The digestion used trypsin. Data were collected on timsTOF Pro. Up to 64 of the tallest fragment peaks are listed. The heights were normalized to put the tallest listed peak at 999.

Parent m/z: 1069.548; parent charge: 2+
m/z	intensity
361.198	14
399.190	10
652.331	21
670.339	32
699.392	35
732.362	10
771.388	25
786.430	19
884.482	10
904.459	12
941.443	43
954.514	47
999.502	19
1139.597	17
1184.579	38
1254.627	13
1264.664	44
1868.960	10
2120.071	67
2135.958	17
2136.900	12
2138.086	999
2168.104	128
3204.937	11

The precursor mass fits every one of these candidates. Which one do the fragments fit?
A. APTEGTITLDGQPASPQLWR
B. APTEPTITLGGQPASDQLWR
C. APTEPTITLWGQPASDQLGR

Option A.

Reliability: 0.99
Identified fragments: y2+ +WR (361.20), y5+ +PQL (699.39), y6+ +S (786.43), y8+ +PA (954.51), y10+ +GQ (1139.60), y11+ +D (1254.63), y17+ (1868.96), b4+ (399.19), b7+ +GTI (670.34), b8+ +T (771.39), b9+ +L (884.48), b10+ +D (999.50), b12+ +GQ (1184.58), b7-H2O+ (652.33), precursor+ (2138.09)